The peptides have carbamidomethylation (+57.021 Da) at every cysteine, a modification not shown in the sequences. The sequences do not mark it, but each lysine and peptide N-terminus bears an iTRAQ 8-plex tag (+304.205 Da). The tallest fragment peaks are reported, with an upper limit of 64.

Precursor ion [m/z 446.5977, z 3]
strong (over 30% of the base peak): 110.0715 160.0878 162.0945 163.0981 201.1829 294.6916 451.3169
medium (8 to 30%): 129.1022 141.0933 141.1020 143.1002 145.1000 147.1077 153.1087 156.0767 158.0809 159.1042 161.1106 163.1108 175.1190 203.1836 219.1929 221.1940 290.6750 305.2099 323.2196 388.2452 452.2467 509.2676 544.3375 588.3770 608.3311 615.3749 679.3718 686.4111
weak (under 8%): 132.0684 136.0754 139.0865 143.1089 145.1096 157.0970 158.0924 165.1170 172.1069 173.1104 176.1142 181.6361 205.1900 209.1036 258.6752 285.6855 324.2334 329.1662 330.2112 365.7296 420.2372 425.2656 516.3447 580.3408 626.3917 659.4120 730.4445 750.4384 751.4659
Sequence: M[Oxidation]GVAAHK
Probability correct: 99%
PTMs: oxidation on M1; Molecular formula: C44[13C]14H100N16[15N]2O15S; Monoisotopic mass: 1336.7747 Da; Bond coverage: 6 of 6; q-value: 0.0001; Order not fixed by the main ion series: none
Ions assigned: y1 451.32; y2 588.38; y2(2+) 294.69; y3 659.41; y3(2+) 330.21; y4 730.44; y4(2+) 365.73; b1 452.25; b2 509.27; b3 608.33; b4 679.37; b3-CH4SO 544.34; b4-CH4SO 615.37; b5-CH4SO 686.41; a3 580.34; precursor-CH4SO(3+) 425.27; Imm-H 110.07; tag ion 305.21

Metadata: The origin of the sample is Homo sapiens. Conditions of this sample: material: uterosacral ligament connective tissue. The protease used was trypsin. The instrument used was Q Exactive.